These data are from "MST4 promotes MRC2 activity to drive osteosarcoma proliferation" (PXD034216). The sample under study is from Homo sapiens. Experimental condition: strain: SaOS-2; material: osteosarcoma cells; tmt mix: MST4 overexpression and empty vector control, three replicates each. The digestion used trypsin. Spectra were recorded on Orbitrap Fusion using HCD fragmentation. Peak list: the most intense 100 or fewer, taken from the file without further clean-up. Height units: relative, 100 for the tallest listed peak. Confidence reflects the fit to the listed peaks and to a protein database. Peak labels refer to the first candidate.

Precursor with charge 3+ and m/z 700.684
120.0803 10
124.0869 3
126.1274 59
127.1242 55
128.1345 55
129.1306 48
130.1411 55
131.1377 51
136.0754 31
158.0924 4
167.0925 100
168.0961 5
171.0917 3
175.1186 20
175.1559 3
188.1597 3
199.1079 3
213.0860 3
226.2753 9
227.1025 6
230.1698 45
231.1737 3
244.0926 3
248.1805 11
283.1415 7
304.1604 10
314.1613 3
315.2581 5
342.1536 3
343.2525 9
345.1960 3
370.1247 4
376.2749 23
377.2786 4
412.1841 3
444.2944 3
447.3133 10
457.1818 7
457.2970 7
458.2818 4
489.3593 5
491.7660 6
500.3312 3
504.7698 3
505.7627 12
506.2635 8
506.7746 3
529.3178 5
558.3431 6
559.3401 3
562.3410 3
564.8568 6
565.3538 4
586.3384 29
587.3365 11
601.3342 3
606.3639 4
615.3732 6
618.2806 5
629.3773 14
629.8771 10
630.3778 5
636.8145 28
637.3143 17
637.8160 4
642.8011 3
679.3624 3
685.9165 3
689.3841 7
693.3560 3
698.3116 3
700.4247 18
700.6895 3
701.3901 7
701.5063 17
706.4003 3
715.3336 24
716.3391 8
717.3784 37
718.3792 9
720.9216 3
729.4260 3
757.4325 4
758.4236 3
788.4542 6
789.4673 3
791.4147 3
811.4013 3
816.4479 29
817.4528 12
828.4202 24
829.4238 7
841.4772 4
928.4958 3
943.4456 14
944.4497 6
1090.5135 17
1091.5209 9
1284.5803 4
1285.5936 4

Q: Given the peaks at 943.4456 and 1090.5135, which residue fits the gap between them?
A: For a gap of 147.0679, the match is phenylalanine (F), with residue mass 147.0684.

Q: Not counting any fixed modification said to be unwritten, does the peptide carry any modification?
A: Yes. Reportable: a TMT 6/10/11-plex tag on the N-terminus and carbamidomethylation on H6.

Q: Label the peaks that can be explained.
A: 120.0803 = immonium F | 126.1274 = reporter ion | 127.1242 = reporter ion | 128.1345 = reporter ion | 129.1306 = reporter ion | 130.1411 = reporter ion | 131.1377 = reporter ion | 158.0924 = y1-NH3 | 175.1186 = y1 | 230.1698 = cleaved tag | 231.1737 = cleaved tag isotope | 244.0926 = internal NE | 283.1415 = internal PGQ | 304.1604 = y2 | 314.1613 = internal H(+57.02)F-CO | 315.2581 = a1 | 342.1536 = internal H(+57.02)F | 343.2525 = b1 | 412.1841 = internal PGQE | 457.1818 = internal H(+57.02)FD | 457.2970 = b2 | 505.7627 = b6++ | 506.2635 = b6++ isotope | 558.3431 = a3 | 586.3384 = b3 | 587.3365 = b3 isotope | 618.2806 = y5 | 636.8145 = b8++ | 637.3143 = b8++ isotope | 637.8160 = b8++ 2nd isotope | 642.8011 = y10++ | 689.3841 = a4 | 693.3560 = b9++ | 698.3116 = y6-NH3 | 715.3336 = y6 | 716.3391 = y6 isotope | 717.3784 = b4 | 718.3792 = b4 isotope | 788.4542 = a5 | 816.4479 = b5 | 817.4528 = b5 isotope | 828.4202 = y7 | 829.4238 = y7 isotope | 943.4456 = y8 | 944.4497 = y8 isotope | 1090.5135 = y9 | 1091.5209 = y9 isotope

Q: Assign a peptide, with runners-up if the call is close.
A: {"(+229.16)-INEMVH(+57.02)FDLPGQEER": 0.90}

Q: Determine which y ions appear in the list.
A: y1, y2, y5, y6, y7, y8, y9 and y10.

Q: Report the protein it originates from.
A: ATPase family AAA domain-containing protein 3A (ATAD3A, Q9NVI7), residues 467 to 481.